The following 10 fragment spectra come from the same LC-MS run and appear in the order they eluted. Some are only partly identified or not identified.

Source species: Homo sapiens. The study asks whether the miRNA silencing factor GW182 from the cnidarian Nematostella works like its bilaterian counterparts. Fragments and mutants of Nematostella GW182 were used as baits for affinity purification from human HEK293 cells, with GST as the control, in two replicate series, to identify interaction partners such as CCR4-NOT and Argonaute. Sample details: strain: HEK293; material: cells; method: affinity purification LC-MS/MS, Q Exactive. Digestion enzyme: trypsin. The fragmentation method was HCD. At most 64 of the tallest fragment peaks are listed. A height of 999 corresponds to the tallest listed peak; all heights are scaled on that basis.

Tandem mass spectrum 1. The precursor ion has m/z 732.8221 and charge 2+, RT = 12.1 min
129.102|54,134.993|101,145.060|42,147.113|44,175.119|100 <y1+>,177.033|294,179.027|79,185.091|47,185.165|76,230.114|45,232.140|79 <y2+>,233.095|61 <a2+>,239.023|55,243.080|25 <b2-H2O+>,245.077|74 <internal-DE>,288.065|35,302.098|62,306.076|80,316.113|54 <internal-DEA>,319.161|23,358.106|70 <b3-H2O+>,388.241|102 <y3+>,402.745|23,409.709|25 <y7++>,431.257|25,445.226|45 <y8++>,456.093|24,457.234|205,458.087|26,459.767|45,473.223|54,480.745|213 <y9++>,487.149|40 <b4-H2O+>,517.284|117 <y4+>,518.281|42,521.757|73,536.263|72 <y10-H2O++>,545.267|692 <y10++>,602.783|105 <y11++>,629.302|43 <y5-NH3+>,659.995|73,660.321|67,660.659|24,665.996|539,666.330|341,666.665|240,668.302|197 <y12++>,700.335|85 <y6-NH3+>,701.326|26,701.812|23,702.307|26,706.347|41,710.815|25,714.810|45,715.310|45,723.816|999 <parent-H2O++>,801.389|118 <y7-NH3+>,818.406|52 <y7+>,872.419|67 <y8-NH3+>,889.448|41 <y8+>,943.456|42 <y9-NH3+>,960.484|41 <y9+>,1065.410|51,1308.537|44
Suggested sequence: EMDEAATAEERGR
Estimated probability: 99%
Other contenders: none

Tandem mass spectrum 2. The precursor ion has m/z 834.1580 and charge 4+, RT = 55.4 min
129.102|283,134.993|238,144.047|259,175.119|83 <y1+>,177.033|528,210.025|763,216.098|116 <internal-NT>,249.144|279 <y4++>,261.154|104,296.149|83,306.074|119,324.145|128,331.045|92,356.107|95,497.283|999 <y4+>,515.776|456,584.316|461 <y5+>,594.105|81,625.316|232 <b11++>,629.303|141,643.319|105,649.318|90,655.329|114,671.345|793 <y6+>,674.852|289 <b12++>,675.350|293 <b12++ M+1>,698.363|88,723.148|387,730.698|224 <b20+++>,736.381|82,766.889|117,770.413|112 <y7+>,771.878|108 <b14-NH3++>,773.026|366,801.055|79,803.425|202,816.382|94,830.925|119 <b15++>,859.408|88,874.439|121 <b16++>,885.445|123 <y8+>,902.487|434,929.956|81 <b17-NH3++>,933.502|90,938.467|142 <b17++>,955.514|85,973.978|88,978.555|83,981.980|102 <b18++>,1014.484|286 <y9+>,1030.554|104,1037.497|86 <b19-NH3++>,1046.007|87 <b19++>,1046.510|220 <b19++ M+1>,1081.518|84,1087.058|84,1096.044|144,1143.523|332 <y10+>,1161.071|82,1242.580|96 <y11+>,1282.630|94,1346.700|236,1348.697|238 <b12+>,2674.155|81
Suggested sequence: EPGRPTPTYHLVPNTSQSQVEEDVSSPPQR picked at isotope +1
Estimated probability: 60%
Other contenders: EPGRPTPTYHLVPNTSQSQ[Deamidated]VEEDVSSPPQR (30%)
A deamidated peptide is hard to tell from a heavier isotope of the unmodified one.

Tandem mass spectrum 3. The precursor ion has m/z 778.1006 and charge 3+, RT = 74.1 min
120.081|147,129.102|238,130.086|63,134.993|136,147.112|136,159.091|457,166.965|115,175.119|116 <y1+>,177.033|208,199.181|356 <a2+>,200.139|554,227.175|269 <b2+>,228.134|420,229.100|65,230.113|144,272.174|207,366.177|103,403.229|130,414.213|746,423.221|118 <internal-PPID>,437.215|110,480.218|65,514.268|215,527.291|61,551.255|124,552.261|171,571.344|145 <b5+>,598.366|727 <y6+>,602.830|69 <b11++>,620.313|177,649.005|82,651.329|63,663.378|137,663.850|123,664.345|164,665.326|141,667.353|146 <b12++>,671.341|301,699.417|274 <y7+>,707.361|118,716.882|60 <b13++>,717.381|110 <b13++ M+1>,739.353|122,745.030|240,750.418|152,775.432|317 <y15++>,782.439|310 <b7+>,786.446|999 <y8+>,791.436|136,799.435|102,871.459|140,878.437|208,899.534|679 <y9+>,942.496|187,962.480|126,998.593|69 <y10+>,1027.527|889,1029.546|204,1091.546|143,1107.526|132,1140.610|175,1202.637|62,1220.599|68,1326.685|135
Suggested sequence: LLSKEPNPPIDEVISTPGVVAR picked at isotope +1
Estimated probability: 90%
Other contenders: none

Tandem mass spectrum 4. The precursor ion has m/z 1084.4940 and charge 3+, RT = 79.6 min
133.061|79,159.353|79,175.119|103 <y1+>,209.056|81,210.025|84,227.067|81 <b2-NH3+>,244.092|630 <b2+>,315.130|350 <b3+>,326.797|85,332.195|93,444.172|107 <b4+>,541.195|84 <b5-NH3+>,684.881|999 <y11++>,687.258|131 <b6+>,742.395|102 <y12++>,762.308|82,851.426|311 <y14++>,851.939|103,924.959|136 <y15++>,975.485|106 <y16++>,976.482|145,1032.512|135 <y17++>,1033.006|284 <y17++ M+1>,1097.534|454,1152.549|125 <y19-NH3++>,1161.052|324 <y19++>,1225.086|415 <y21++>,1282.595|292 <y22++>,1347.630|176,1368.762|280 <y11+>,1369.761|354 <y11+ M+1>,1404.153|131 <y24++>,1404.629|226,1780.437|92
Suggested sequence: DQAENEDGAQENTFSMDPQLERQVETIR picked at isotope +1
Estimated probability: 90%
Other contenders: none

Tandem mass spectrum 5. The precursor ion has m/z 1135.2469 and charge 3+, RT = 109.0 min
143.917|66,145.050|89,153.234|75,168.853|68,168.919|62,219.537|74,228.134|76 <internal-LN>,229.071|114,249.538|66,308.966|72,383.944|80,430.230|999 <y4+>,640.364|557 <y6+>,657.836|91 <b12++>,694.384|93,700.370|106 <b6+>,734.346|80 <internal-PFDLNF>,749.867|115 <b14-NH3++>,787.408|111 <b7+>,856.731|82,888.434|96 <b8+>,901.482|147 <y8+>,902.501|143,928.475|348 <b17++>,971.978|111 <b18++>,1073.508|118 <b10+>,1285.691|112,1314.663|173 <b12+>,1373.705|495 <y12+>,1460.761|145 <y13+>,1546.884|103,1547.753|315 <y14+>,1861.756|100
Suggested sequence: RLETEASTGQQLNSLNLSSPFDLNFPLPGEK picked at isotope +1
Estimated probability: 90%
Other contenders: none

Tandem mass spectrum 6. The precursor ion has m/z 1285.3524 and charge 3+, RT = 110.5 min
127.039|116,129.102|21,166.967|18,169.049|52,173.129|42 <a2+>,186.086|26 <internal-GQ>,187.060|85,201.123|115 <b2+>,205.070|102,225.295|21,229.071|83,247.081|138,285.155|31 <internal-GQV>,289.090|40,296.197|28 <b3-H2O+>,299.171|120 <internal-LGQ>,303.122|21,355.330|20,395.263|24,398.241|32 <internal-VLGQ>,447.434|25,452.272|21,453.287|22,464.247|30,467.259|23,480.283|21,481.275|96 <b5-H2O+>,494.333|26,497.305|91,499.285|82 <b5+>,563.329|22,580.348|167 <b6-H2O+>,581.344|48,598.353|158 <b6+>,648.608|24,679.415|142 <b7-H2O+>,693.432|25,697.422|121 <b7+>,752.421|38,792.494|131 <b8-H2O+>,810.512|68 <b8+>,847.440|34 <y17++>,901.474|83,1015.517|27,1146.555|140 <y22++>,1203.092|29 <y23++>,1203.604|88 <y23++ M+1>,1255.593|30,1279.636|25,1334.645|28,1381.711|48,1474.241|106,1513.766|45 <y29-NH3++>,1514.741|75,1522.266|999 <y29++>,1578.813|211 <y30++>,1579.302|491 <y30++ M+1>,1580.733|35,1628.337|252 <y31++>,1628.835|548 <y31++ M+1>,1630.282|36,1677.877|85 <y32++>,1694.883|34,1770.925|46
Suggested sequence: TVLGQVVLPGEELLLPEQEDAEGPGGAVERPLSLNAR picked at isotope +1
Estimated probability: 60%
Other contenders: none

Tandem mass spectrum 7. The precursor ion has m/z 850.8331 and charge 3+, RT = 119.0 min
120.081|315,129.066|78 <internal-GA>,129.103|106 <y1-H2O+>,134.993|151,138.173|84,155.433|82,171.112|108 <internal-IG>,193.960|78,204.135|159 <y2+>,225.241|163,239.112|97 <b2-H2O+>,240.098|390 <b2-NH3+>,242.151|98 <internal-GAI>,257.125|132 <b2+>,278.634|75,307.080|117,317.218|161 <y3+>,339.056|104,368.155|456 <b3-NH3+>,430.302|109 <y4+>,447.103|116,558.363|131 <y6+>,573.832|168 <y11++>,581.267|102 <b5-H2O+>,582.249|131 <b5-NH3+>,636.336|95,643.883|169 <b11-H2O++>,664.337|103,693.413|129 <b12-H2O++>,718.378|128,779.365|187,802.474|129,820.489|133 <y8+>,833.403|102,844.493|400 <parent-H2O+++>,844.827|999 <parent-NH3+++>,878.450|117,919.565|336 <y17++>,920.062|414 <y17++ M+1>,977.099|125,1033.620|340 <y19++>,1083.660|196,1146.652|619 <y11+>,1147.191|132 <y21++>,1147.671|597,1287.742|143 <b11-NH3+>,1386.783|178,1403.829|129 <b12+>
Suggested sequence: QQQVDIPLRLLVPTQYVGAIIGK picked at isotope +1
Estimated probability: 90%
Other contenders: none

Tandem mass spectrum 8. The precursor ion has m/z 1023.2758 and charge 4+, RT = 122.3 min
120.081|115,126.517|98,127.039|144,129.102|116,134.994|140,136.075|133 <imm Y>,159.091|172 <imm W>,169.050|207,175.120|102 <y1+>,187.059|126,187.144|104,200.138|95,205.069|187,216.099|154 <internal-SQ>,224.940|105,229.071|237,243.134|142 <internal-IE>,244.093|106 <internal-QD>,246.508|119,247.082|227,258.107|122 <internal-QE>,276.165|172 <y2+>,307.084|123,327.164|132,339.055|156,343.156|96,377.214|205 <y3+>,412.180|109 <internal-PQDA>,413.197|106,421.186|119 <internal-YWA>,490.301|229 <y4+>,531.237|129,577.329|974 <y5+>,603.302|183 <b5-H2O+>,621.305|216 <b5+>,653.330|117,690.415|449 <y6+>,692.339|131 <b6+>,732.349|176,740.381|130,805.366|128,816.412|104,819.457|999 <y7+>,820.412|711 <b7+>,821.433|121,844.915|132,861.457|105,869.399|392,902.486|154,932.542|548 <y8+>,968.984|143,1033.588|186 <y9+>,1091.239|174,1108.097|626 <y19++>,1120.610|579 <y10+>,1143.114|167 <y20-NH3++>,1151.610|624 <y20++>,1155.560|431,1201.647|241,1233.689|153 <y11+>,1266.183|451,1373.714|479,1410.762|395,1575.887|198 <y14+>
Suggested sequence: LASYWAQPQDALSQEVSPEVWKDVQLSTIELSITTR picked at isotope +1
Estimated probability: 80%
Other contenders: LASYWAQPQDALSQ[Deamidated]EVSPEVWKDVQLSTIELSITTR (5%)

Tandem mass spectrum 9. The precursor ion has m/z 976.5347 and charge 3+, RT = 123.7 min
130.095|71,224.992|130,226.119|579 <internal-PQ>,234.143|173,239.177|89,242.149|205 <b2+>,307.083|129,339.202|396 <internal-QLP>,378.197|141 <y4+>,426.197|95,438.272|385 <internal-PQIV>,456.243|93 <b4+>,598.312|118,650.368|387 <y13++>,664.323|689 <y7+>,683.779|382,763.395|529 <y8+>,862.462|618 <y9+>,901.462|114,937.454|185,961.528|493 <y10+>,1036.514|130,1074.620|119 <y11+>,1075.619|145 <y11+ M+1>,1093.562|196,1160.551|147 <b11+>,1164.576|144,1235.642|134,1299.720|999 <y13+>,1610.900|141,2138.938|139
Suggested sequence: LQDVFNTVGADIIQLPQIVVVGTQSSGK picked at isotope +1
Estimated probability: 90%
Other contenders: none

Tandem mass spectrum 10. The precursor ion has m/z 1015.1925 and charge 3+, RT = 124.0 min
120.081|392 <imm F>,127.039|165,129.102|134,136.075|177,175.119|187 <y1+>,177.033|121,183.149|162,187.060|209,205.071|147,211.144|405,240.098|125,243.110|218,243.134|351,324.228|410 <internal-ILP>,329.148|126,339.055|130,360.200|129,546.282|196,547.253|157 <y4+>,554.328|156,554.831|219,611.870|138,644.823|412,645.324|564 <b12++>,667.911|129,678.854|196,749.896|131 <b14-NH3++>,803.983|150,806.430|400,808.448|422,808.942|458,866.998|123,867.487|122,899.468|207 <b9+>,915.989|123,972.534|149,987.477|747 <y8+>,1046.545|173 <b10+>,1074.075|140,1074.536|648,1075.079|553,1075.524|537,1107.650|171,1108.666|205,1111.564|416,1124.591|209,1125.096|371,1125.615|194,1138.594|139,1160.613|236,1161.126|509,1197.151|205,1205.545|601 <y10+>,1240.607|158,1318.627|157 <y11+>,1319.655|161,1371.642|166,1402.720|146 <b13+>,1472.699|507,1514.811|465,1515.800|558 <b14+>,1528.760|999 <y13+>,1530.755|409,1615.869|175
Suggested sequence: AREFGAGPLFN[Deamidated]QILPLLMSPTLEDQER
Estimated probability: 35%
Other contenders: AREFGAGPLFNQ[Deamidated]ILPLLMSPTLEDQER (35%); AREFGAGPLFNQILPLLMSPTLEDQER picked at isotope +1 (15%)